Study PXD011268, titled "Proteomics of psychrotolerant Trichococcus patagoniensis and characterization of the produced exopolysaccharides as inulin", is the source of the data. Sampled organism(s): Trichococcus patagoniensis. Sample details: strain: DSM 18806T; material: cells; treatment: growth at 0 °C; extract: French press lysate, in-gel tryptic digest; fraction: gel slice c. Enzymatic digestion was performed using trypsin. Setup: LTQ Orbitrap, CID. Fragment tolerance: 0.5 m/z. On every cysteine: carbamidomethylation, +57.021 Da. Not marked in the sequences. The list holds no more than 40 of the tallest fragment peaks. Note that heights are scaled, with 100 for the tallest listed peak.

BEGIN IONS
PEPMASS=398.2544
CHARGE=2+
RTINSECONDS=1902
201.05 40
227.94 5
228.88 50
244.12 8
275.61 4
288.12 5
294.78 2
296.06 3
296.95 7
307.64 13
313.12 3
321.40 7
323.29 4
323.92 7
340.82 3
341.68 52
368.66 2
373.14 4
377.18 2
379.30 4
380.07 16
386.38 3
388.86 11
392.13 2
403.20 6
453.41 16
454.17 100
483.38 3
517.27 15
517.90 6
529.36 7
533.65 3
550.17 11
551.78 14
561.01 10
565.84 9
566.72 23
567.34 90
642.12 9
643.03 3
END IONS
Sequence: DLIPIPK, probability 0.90
PTMs: none | Elemental formula: C38H66N8O10 | Mass error: +5.1 ppm | Matched intensity: 50% | Bonds covered: 3 of 6 | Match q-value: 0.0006 | Precursor neutral mass: 794.494 Da
Peak annotations:
454.17 y4
567.34 y5
228.88 b2
201.05 a2
244.12 y2